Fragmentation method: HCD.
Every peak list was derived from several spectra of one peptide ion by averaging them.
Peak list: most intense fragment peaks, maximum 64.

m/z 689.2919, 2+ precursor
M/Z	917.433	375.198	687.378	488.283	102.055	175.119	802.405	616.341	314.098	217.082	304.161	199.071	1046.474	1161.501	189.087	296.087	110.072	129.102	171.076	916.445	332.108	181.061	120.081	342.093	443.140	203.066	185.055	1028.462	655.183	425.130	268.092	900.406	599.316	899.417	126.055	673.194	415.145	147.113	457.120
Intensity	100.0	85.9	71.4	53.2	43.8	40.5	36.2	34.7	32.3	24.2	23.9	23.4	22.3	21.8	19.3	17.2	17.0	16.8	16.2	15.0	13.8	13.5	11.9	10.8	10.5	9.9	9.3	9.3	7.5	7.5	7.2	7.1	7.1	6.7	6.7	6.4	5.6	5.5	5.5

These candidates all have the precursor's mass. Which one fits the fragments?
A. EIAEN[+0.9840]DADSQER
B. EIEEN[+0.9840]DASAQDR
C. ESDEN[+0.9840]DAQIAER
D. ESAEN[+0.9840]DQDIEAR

Final answer: C, ESDEN[+0.9840]DAQIAER. Tally of matched b and y ions: 2 for A, 1 for B, 12 for C and 5 for D.

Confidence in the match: high
What each peak is:
ion	m/z
a1	102.055
y1	175.119
int SD-H2O	185.055
a2	189.087
b2-H2O	199.071
int SD	203.066
b2	217.082
y2	304.161
b3-H2O	314.098
b3	332.108
y3	375.198
b4-H2O	443.140
y4	488.283
y5-NH3	599.316
y5	616.341
b6-H2O	673.194
y6	687.378
y7	802.405
y8-H2O	899.417
y8-NH3	900.406
y8	917.433
y9-H2O	1028.462
y9	1046.474
y10	1161.501